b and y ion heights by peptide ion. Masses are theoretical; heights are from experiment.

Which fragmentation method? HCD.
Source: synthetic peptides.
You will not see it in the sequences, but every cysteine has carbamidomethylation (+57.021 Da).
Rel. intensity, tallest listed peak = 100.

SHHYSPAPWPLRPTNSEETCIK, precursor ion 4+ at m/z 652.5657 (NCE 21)
147.11 1 y1
225.10 1 b2
260.20 1 y2
306.63 1 b5++
355.16 7 b6++
362.16 1 b3
390.67 28 b7++
425.21 1 b11+++
433.70 1 y7++
439.20 29 b8++
509.59 1 b13+++
515.60 17 y13+++
521.28 1 y4
525.22 2 b4
532.24 19 b9++
580.77 2 b10++
609.97 89 y15+++
610.30 87 b16+++
612.25 7 b5
637.31 1 b11++
650.32 2 y5
653.32 44 b17+++
666.00 3 y17+++
667.82 1 y11++
724.36 3 y12++
763.89 1 b13++
772.89 100 y13++
779.36 1 y6
780.34 43 b7
795.05 1 y20+++
814.41 1 b14++
865.93 12 y14++
871.43 1 b15++
914.46 31 y15++
914.95 28 b16++
949.98 1 y16++
1063.47 4 b9

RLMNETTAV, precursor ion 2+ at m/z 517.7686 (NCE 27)
118.09 50 y1
189.12 58 y2
290.17 10 y3
322.66 7 b5++
373.19 5 b6++
515.28 10 b4
644.32 30 b5
745.37 47 b6
846.41 94 b7
917.45 100 b8

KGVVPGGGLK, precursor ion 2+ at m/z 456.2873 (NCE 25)
147.11 12 y1
186.12 6 b2
260.20 1 y2
285.19 7 b3
317.22 1 y3
384.26 27 b4
431.26 2 y5
528.31 73 y6
627.38 21 y7
652.38 5 b8
726.45 15 y8
765.46 19 b9
783.47 100 y9

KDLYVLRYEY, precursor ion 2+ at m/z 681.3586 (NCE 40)
182.08 12 y1
244.13 48 b2
311.12 2 y2
357.21 19 b3
444.77 3 b7++
474.19 4 y3
503.26 3 y7++
520.28 6 b4
590.82 2 b9++
619.34 4 b5
630.29 24 y4
732.43 4 b6
743.37 54 y5
842.44 100 y6
888.53 3 b7
1005.50 92 y7
1118.59 77 y8
1233.61 66 y9

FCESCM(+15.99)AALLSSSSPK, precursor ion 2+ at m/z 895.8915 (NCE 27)
147.11 5 y1
244.17 43 y2
308.11 87 b2
331.20 18 y3
418.23 11 y4
437.15 45 b3
505.26 32 y5
524.18 18 b4
592.29 100 y6
634.30 8 y12++
677.82 3 y13++
684.21 6 b5
705.38 81 y7
742.34 5 y14++
818.46 64 y8
822.36 29 y15++
831.25 6 b6
889.50 63 y9
902.28 12 b7
960.54 57 y10
1086.41 23 b9
1107.57 37 y11
1199.49 12 b10
1267.60 37 y12
1286.52 3 b11
1354.63 69 y13
1483.68 65 y14

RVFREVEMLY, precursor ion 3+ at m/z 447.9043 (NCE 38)
182.08 52 y1
280.18 3 b4++
295.17 2 y2
344.70 11 b5++
394.23 8 b6++
458.75 100 b7++
524.27 18 b8++
580.82 2 b9++
916.50 5 b7

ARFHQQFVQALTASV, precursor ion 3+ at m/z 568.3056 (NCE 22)
118.09 41 y1
205.12 85 y2
276.16 10 y3
377.20 8 y4
571.80 34 b9++
607.31 100 b10++
663.86 76 b11++
714.38 72 b12++
749.90 35 b13++
793.42 51 b14++

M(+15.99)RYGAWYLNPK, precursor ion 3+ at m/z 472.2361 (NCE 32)
147.11 17 y1
234.11 1 b3++
244.17 100 y2
262.62 3 b4++
304.14 3 b2
317.68 3 y5++
358.21 35 y3
410.72 2 y6++
467.21 2 b3
471.29 56 y4
524.23 33 b4
556.28 2 y9++
595.27 85 b5
634.36 80 y5
781.35 25 b6
820.44 12 y6
944.41 4 b7

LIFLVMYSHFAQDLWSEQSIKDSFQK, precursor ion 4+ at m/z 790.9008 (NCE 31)
147.11 18 y1
227.18 100 b2
275.17 9 y2
374.24 44 b3
476.76 4 y8++
487.33 12 b4
509.27 20 y4
540.79 5 y9++
586.40 4 b5
605.31 6 y10++
624.30 11 y5
648.83 15 y11++
732.02 7 y18+++
741.86 20 y12++
752.39 20 y6
761.03 7 y19+++
798.41 12 y13++
815.39 17 y20+++
855.92 8 y14++
859.07 37 y21+++
865.48 7 y7
892.09 47 y22+++
919.95 6 y15++
929.79 23 y23+++
952.51 19 y8
955.47 10 y16++
978.81 62 y24+++
1016.50 7 y25+++
1029.00 15 y17++
1080.57 10 y9
1097.53 13 y18++
1141.05 10 y19++
1209.61 5 y10
1222.58 12 y20++
1296.64 17 y11
1337.63 5 y22++
1482.72 5 y12

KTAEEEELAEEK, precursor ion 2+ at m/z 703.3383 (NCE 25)
147.11 45 y1
230.15 37 b2
276.16 100 y2
301.19 11 b3
405.20 25 y3
409.18 1 b7++
430.23 20 b4
465.72 2 b8++
476.24 34 y4
501.24 3 b9++
553.25 1 y9++
559.27 14 b5
565.76 6 b10++
588.77 2 y10++
589.32 25 y5
630.29 6 b11++
639.29 10 y11++
688.31 12 b6
718.36 18 y6
817.36 15 b7
847.40 24 y7
930.44 20 b8
976.45 27 y8
1001.48 20 b9
1105.49 17 y9
1130.52 51 b10
1176.53 64 y10
1259.56 34 b11
1277.57 97 y11

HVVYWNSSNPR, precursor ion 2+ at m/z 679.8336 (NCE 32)
237.13 61 b2
272.17 6 y2
336.20 14 b3
499.27 5 b4
560.28 7 y5
674.32 10 y6
860.40 22 y7
1023.46 44 y8
1122.53 100 y9
1221.60 24 y10

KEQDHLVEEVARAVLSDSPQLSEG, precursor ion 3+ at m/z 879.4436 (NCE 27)
205.08 10 y2
292.11 25 y3
376.19 1 b6++
405.20 12 y4
425.72 2 b7++
490.25 1 b8++
501.23 6 b4
554.77 3 b9++
604.30 3 b10++
630.31 20 y6
638.29 3 b5
639.82 1 b11++
717.34 4 y7
717.87 6 b12++
751.37 4 b6
753.39 6 b13++
802.92 34 b14++
850.44 2 b7
859.47 58 b15++
902.98 11 b16++
919.40 3 y9
960.49 32 b17++
1004.01 100 b18++
1032.48 3 y10
1052.54 4 b19++
1108.53 4 b9
1116.57 74 b20++
1173.11 34 b21++
1216.62 10 b22++

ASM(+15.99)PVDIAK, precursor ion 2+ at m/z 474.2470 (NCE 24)
147.11 2 y1
159.08 6 b2
218.15 2 y2
306.11 9 b3
321.69 1 y6++
331.23 3 y3
395.21 47 y7++
403.16 1 b4
438.73 14 y8++
446.26 4 y4
502.23 1 b5
545.33 2 y5
617.26 1 b6
642.38 100 y6
730.34 1 b7
789.42 11 y7
801.38 1 b8
876.45 1 y8

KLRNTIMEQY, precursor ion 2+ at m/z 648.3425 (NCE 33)
182.08 33 y1
242.19 2 b2
307.19 3 b5++
310.14 20 y2
363.73 12 b6++
398.29 5 b3
429.25 19 b7++
439.18 3 y3
493.78 35 b8++
512.33 4 b4
557.81 41 b9++
570.22 4 y4
613.38 11 b5
726.46 52 b6
857.50 66 b7
986.55 100 b8
1054.50 4 y8
1114.60 19 b9
1167.58 8 y9